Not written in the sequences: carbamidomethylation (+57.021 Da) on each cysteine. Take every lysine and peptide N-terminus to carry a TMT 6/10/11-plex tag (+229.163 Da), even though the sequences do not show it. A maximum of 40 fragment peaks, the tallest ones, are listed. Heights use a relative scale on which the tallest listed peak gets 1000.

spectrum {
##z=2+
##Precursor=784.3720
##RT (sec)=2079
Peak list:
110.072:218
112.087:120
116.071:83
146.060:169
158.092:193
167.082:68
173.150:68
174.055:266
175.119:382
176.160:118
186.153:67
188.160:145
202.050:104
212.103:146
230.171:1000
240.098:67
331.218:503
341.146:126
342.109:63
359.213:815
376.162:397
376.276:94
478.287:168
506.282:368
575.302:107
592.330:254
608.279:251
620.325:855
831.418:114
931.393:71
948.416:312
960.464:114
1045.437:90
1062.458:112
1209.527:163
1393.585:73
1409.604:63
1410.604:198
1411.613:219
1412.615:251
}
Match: EFNPNEQSW[+31.9898]R
Confidence in the match: probable
Molecular formula: C65[13C]4H99N18[15N]O23 | Theoretical neutral mass: 1566.7266 Da | Intensity explained: 73% | Protein: DnaJ homolog subfamily A member 4 (Dnaja4, Q9JMC3) | Protein positions: 366-375 | Protein's organism: Mus musculus | Neutral mass: 1566.729 Da
Assignments:
175.119  y1
608.279  y4
948.416  y7
1062.458  y8
1209.527  y9
359.213  b1
506.282  b2
620.325  b3
831.418  b5
960.464  b6
158.092  y1-NH3
376.162  y2-NH3
931.393  y7-NH3
1045.437  y8-NH3
331.218  a1
478.287  a2
592.330  a3
212.103  NP internal
341.146  PNE internal
112.087  imm(R-NH3)
230.171  whole tag

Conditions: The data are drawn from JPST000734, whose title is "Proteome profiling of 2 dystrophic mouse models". This one is from Mus musculus. Sample conditions: strain: C57BL/6 background; material: tibialis anterior muscle; health: mixed: healthy and Duchenne muscular dystrophy models; time: 16 weeks of age; multiplexed genotypes: wild type, mdx, mdx52 (3 mice each); fraction: IEF fraction 45. Proteins were subjected to digestion with trypsin. Spectra were recorded on Q Exactive using HCD fragmentation.